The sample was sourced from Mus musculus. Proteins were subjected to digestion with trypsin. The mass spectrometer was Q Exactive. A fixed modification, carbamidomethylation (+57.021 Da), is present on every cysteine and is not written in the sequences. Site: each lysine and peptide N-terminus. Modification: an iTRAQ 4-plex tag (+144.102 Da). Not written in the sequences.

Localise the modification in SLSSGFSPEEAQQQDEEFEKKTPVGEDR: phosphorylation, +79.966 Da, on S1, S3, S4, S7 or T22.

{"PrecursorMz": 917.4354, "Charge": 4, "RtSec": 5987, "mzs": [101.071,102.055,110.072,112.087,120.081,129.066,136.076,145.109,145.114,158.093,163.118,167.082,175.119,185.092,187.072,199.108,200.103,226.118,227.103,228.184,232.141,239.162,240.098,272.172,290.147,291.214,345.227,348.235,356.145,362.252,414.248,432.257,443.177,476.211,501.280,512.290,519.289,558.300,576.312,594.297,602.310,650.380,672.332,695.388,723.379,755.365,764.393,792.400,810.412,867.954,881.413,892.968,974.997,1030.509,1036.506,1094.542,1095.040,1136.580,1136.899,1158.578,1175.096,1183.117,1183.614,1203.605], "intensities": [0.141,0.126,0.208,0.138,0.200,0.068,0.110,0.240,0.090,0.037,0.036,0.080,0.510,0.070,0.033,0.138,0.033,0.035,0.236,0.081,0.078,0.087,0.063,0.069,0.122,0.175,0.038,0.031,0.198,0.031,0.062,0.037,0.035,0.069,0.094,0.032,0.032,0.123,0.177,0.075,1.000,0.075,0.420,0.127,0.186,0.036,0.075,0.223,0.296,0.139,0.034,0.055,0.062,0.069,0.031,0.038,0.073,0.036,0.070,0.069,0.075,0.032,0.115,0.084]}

T22 bears the modification, and the peptide is SLSSGFSPEEAQQQDEEFEKKT(ph)PVGEDR. It is T22, and not S7, that fits b7 at 810.412 and b9 at 1036.506. Modification at T22 explains b5 at 576.312, b6 at 723.379 and b7 at 810.412; modification at S4 does not. Modification at T22 explains b5 at 576.312, b6 at 723.379 and b7 at 810.412; modification at S3 does not.

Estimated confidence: 0.99
Fragment annotation: Q immonium at 101.071, E immonium at 102.055, R-17 immonium at 112.087, F immonium at 120.081, cleaved tag at 145.109, y1-17 at 158.093, y1 at 175.119, b1 at 232.141, y2 at 290.147, b2 at 345.227, internal PEE at 356.145, b3-18 at 414.248, b3 at 432.257, internal SPEE at 443.177, y4 at 476.211, b4-18 at 501.280, b4 at 519.289, b5-18 at 558.300, b5 at 576.312, y9-98^2 at 650.380, y6 at 672.332, a6 at 695.388, b6 at 723.379, y7-98 at 755.365, b7-18 at 792.400, b7 at 810.412, y14-98^2 at 974.997, b9 at 1036.506